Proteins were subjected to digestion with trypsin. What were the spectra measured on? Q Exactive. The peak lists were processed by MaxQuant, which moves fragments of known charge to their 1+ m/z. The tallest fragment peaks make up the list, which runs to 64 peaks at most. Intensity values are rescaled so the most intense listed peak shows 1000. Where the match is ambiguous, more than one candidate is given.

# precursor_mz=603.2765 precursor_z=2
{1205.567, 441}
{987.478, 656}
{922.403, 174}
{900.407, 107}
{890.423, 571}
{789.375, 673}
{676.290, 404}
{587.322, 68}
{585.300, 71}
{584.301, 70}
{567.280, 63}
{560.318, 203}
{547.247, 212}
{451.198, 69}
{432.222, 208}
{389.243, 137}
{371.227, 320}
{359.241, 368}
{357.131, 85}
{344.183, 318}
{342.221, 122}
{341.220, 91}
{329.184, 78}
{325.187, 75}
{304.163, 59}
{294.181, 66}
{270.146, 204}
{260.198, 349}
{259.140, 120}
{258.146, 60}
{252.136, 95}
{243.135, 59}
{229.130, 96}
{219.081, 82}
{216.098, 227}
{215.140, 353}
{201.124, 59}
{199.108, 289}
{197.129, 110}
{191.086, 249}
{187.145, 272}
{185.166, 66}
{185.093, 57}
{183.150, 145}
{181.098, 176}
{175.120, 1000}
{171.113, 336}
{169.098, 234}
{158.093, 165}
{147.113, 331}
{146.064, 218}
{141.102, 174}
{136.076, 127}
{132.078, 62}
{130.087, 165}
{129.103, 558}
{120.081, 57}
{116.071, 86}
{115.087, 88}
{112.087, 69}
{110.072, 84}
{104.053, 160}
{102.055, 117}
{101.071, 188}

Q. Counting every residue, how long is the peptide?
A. Peptide length = 10 residues.

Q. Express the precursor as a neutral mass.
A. 1204.538 Da, obtained as 2 × (m/z − 1.00728).

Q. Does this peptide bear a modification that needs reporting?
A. Nope.

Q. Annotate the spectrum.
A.
y(1)	175.120
y(2)	304.163
y(3)	432.222
y(4)	547.247
y(5)	676.290
y(6)	789.375
y(7)	890.423
y(8)	987.478
b(2)	219.081
y(1)-NH3	158.093
a(2)	191.086
internal TLE	344.183
Imm-Q	101.071
Imm-E	102.055
Imm-M	104.053
Imm-R-NH3	112.087

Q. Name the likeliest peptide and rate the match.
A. MSPTLEDQER (firm, 99%)

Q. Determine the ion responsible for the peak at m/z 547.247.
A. The identity of the m/z 547.247 peak is y(4): the last 4 residues (DQER), charge 1+.

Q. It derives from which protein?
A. Splicing factor 3B subunit 1 (SF3B1, O75533), residues 540 to 549.

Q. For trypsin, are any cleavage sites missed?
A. Count: 0.